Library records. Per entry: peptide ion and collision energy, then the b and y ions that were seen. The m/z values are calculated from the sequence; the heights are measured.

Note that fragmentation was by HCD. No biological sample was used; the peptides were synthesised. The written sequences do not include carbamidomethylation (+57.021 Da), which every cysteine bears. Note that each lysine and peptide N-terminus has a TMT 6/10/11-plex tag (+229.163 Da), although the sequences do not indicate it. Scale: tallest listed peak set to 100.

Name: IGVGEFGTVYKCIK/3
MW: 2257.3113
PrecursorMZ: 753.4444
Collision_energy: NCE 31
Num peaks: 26
343.254 73 b1
376.276 47 y1
400.276 27 b2
489.360 13 y2
499.344 40 b3
503.828 20 y4^2+
556.366 13 b4
585.359 40 y5^2+
634.894 13 y6^2+
649.390 33 y3
685.408 40 b5
713.928 20 y8^2+
787.462 40 y9^2+
805.471 40 b11^2+
832.477 13 b6
851.984 7 y10^2+
880.495 67 y11^2+
885.487 20 b12^2+
889.498 7 b7
930.029 13 y12^2+
942.029 20 b13^2+
958.539 100 y13^2+
990.546 13 b8
1006.648 13 y4
1089.614 13 b9
1169.712 13 y5

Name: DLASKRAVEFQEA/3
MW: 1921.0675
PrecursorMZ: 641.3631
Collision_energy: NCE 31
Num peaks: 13
219.098 23 y2
347.156 15 y3
487.308 23 b5^2+
494.225 8 y4
565.358 38 b6^2+
600.877 15 b7^2+
616.350 8 b4
650.411 23 b8^2+
653.869 15 y9^2+
697.385 15 y10^2+
714.932 69 b9^2+
788.467 54 b10^2+
852.496 100 b11^2+

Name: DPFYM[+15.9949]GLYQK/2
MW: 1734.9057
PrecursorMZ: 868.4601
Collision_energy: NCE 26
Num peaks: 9
345.197 100 b1
376.276 21 y1
504.334 14 y2
589.318 14 b3
667.398 14 y3
696.365 21 y9^2+
752.382 14 b4
837.503 21 y5
1391.723 29 y9

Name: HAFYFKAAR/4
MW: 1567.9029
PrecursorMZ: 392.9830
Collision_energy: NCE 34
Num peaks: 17
175.119 25 y1
184.118 27 b1^2+
219.637 10 b2^2+
246.156 3 y2
293.171 5 b3^2+
317.193 10 y3
337.729 36 y4^2+
367.229 84 b1
374.703 1 b4^2+
411.263 90 y5^2+
418.246 2 b6^3+
438.266 63 b2
492.795 100 y6^2+
566.329 24 y7^2+
585.335 16 b3
601.848 5 y8^2+
748.398 2 b4

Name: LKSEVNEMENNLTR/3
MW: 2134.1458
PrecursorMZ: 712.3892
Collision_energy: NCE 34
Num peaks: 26
175.119 42 y1
276.167 8 y2
343.254 14 b1
350.760 18 b2^2+
389.251 6 y3
394.276 14 b3^2+
458.797 100 b4^2+
503.294 6 y4
508.331 40 b5^2+
565.353 39 b6^2+
617.337 27 y5
629.874 74 b7^2+
695.394 36 b8^2+
746.379 23 y6
759.916 40 b9^2+
816.937 29 b10^2+
873.958 33 b11^2+
877.420 26 y7
896.957 14 y13^2+
916.587 5 b4
930.500 8 b12^2+
981.024 18 b13^2+
1006.462 11 y8
1120.505 20 y9
1219.574 11 y10
1435.648 5 y12

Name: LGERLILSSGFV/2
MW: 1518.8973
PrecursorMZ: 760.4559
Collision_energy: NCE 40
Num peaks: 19
118.086 15 y1
265.155 48 y2
343.254 39 b1
400.276 8 b2
456.297 27 b6^2+
512.839 23 b7^2+
529.318 32 b3
556.355 32 b8^2+
599.871 32 b9^2+
628.382 100 b10^2+
685.419 16 b4
701.916 33 b11^2+
798.503 6 b5
911.588 11 b6
991.594 15 y9
1024.672 11 b7
1177.658 30 y11
1198.736 9 b9
1255.757 34 b10

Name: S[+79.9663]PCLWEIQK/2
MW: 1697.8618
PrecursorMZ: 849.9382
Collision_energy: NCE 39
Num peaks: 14
376.276 100 y1
397.169 92 b1
504.334 91 y2
617.418 72 y3
651.858 3 y8^2+
654.252 5 b3
746.461 54 y4
767.336 6 b4
932.540 39 y5
953.415 4 b5
1045.624 17 y6
1082.458 4 b6
1205.655 7 y7
1302.708 30 y8

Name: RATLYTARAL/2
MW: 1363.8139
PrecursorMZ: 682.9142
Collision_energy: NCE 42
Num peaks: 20
132.102 54 y1
203.139 49 y2
359.240 20 y3
386.271 88 b1
417.755 54 b5^2+
430.277 27 y4
457.308 12 b2
468.279 88 b6^2+
503.798 63 b7^2+
531.325 24 y5
581.848 95 b8^2+
617.367 37 b9^2+
671.440 32 b4
694.388 34 y6
807.472 29 y7
834.503 24 b5
908.520 41 y8
935.551 39 b6
979.557 100 y9
1006.588 41 b7

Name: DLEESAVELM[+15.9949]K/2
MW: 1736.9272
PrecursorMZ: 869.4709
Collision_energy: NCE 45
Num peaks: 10
345.197 100 b1
376.276 29 y1
458.281 26 b2
587.324 40 b3
716.366 31 b4
803.398 32 b5
874.436 27 b6
973.504 14 b7
1102.547 13 b8
1215.631 2 b9

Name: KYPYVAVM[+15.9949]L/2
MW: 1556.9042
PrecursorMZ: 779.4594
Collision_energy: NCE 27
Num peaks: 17
279.137 32 y2
378.206 11 y3
449.243 4 y4
505.807 9 b4^2+
548.311 1 y5
555.342 27 b5^2+
587.428 7 b1
590.860 63 b6^2+
640.394 100 b7^2+
713.912 58 b8^2+
750.491 10 b2
808.427 3 y7
971.491 1 y8
1010.608 3 b4
1109.676 9 b5
1180.713 10 b6
1279.781 10 b7

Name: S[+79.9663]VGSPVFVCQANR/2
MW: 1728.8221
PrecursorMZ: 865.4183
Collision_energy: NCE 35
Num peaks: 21
175.119 68 y1
289.162 14 y2
360.199 16 y3
397.169 64 b1
488.258 20 y4
496.237 4 b2
545.777 4 y9^2+
553.258 14 b3
640.290 9 b4
648.288 34 y5
747.357 24 y6
836.412 19 b6
894.425 46 y7
983.480 11 b7
993.493 10 y8
1082.548 6 b8
1090.546 100 y9
1177.578 20 y10
1234.600 66 y11
1333.668 42 y12
1441.675 4 b11